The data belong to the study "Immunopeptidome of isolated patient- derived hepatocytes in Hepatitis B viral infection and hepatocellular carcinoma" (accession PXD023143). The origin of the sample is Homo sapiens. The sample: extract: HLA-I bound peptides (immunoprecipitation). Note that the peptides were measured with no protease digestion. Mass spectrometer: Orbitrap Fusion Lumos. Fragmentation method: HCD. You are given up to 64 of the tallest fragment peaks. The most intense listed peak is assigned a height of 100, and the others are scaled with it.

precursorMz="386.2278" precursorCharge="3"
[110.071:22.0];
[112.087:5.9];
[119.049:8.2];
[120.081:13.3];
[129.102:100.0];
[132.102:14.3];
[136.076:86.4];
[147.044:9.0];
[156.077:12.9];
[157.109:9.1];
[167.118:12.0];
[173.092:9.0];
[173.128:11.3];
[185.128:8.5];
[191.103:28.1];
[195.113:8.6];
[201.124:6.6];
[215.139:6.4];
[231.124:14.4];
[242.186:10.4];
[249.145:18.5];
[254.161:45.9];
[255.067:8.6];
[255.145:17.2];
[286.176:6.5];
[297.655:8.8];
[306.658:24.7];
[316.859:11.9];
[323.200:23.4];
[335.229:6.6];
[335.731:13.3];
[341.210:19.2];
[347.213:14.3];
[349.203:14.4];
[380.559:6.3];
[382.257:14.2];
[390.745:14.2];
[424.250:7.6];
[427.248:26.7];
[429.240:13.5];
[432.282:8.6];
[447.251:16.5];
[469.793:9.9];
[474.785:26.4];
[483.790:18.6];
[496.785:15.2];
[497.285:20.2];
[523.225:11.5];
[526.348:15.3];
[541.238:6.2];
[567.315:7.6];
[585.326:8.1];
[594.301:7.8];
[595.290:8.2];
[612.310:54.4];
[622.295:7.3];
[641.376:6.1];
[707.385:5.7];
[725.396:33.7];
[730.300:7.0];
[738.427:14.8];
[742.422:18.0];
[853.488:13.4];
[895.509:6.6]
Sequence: RPKDDIKLTA (secure)
Mods: none
Elemental formula: C50H89N15O16
Calculated monoisotopic mass: 1155.6612 Da
Precursor mass error: +0.3 ppm
Explained intensity: 36%
Bonds covered: 7 of 9
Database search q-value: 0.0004
From protein: Regulator of nonsense transcripts 2 (UPF2, Q9HAU5)
Position in protein: 36-45
Taxon: Homo sapiens
Observed mass: 1155.662 Da
Fragment ions:
  191.103 y2
  432.282 y4
  254.161 b2
  382.257 b3
  497.285 b4
  249.145 b4^2
  612.310 b5
  306.658 b5^2
  725.396 b6
  853.488 b7
  427.248 b7^2
  483.790 b8^2
  173.092 y2-H2O
  286.176 y3-H2O
  594.301 b5-H2O
  297.655 b5-H2O^2
  707.385 b6-H2O
  474.785 b8-H2O^2
  112.087 immonium R-NH3